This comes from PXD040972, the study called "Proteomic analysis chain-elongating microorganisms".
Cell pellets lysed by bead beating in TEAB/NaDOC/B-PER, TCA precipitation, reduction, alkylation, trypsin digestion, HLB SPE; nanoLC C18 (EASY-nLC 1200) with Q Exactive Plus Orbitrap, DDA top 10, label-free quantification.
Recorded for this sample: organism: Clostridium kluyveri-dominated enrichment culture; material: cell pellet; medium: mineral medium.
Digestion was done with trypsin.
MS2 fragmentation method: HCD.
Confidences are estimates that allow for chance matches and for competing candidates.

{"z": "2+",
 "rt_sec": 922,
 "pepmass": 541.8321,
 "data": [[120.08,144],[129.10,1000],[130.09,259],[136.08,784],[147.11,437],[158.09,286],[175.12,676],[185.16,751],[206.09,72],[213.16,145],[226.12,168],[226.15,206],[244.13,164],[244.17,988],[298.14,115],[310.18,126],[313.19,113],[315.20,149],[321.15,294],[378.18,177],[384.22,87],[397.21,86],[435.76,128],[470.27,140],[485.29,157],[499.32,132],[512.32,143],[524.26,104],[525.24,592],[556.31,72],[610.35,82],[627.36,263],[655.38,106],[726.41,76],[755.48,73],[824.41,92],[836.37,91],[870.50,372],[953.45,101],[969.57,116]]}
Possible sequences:
1) IVDKQALAPK [0.99]
Formula: C49H87N13O14 | Share of listed intensity explained: 54% | Backbone bonds with an ion: 8 of 9 | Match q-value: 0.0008 | Measured neutral mass: 1081.650 Da
Labelled peaks: y1-H2O (129.10), y1-NH3 (130.09), y1 (147.11), a2 (185.16), b2 (213.16), y2-H2O (226.15), y2 (244.17), b3-H2O (310.18), internal QAL (313.19), y3 (315.20), internal QALA (384.22), y8 2+ (435.76), y9 2+ (485.29), y5 (499.32), y6-NH3 (610.35), b6 (655.38), y7 (755.48), y8 (870.50), y9 (969.57)